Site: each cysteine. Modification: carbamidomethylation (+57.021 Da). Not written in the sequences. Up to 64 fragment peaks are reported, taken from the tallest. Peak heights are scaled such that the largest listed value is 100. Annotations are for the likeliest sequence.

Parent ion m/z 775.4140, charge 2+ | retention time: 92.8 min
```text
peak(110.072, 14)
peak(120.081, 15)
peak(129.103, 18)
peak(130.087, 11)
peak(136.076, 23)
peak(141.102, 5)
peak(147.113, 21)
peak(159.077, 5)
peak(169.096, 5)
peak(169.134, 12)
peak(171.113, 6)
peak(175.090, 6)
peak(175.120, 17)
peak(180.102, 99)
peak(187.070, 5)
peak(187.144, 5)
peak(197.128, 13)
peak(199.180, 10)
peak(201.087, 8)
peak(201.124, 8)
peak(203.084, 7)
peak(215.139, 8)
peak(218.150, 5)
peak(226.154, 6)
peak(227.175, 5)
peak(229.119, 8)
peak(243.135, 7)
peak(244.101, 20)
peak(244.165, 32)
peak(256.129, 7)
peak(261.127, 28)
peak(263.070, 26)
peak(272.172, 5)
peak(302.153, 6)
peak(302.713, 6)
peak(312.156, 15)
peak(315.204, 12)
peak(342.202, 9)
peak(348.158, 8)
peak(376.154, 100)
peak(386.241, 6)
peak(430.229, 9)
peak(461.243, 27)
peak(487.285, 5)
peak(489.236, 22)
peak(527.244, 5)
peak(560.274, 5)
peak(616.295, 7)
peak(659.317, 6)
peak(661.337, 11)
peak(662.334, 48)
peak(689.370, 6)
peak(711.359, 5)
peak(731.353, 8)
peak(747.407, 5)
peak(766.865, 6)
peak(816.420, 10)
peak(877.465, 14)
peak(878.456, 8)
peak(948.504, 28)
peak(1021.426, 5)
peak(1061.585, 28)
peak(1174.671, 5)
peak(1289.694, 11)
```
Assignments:
y1 +K	147.113
y2 +P	244.165
y3 +A	315.204
y4 +A	386.241
y5 +T	487.285
y9	877.465
y10 +A	948.504
y11 +L	1061.585
y12 +I	1174.671
y13 +D	1289.694
b2 +LM(ox)	261.127
b3 +D	376.154
b4 +I	489.236
y1-H2O	129.103
y1-NH3	130.087
y2-H2O	226.154
y9-H2O++	430.229
b2-CH4SO	197.128
b3-CH4SO	312.156
a3	348.158
a4	461.243
internal DIL	342.202
Putative peptide: LM(ox)DILATSTTTAAPK - 99%
Modifications: oxidation on M2; Matched intensity: 47%; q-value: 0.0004; From protein: Dynein light intermediate chain (dli-1, G5ED34); Protein positions: 360-374; Organism: Caenorhabditis elegans; Observed mass: 1548.813 Da

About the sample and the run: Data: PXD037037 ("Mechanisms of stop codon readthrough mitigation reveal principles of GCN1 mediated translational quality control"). The study's record names Caenorhabditis elegans and Homo sapiens. Proteins were digested with trypsin. How were the spectra acquired? On Q Exactive HF, using HCD.